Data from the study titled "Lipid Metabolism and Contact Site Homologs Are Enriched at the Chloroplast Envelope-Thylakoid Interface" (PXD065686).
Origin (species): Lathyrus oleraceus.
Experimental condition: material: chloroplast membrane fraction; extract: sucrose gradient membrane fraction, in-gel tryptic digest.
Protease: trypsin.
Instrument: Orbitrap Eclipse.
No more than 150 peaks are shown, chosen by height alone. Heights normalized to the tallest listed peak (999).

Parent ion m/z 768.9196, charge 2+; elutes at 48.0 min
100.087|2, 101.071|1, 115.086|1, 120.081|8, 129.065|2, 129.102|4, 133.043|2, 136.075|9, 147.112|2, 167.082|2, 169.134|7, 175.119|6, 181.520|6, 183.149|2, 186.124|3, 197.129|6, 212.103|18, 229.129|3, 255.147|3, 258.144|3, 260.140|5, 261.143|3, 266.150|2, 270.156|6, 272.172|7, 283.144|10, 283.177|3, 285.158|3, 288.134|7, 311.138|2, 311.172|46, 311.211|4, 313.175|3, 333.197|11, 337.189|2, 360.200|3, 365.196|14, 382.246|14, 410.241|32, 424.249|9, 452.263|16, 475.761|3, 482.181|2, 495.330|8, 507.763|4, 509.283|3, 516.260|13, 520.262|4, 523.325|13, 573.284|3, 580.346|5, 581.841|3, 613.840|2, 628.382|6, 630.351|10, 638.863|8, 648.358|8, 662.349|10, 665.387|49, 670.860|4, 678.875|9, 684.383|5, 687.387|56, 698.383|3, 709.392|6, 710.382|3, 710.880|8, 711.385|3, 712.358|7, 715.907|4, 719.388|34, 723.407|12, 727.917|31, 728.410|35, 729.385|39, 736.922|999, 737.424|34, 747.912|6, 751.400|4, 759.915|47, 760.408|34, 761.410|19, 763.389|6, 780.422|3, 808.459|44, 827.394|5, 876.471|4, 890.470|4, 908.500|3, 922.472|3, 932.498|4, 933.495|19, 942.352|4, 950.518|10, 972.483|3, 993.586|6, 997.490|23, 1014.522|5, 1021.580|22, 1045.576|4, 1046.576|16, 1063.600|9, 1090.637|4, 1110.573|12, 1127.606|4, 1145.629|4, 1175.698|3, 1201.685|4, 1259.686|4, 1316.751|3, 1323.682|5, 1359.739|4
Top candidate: VPNVIGLDGRPM[Oxidation]PR
Est. probability: 90%
Precursor mass error: +0.3 ppm
Intensity explained: 78%
Protein: GYF domain-containing protein (KIW84_076767, A0A9D4VXE0)
Location: 198-211
Species: Pisum sativum
Measured neutral mass: 1535.825 Da
Ions assigned: [(169.134, "a2"), (175.119, "y1"), (197.129, "b2"), (255.147, "y2-NH3"), (272.172, "y2"), (283.177, "a3"), (311.172, "b3"), (382.246, "a4"), (410.241, "b4"), (452.263, "y4-CH4SO"), (475.761, "y9-CH4SO²⁺"), (495.330, "a5"), (507.763, "y9²⁺"), (516.260, "y4"), (523.325, "b5"), (580.346, "b6"), (581.841, "y11-CH4SO²⁺"), (613.840, "y11²⁺"), (638.863, "y12-CH4SO²⁺"), (662.349, "y12-NH3²⁺"), (665.387, "y6-CH4SO"), (670.860, "y12²⁺"), (687.387, "y13-CH4SO²⁺"), (710.382, "y13-H2O²⁺"), (710.880, "y13-NH3²⁺"), (711.385, "y13-NH3²⁺ iso1"), (712.358, "y6-NH3"), (719.388, "y13²⁺"), (729.385, "y6"), (736.922, "parent-CH4SO²⁺"), (737.424, "parent-CH4SO²⁺ iso1"), (759.915, "parent-H2O²⁺"), (808.459, "b8"), (950.518, "y9-CH4SO"), (993.586, "a10"), (997.490, "y9-NH3"), (1014.522, "y9"), (1021.580, "b10"), (1063.600, "y10-CH4SO"), (1110.573, "y10-NH3"), (1127.606, "y10"), (1323.682, "y12-NH3")]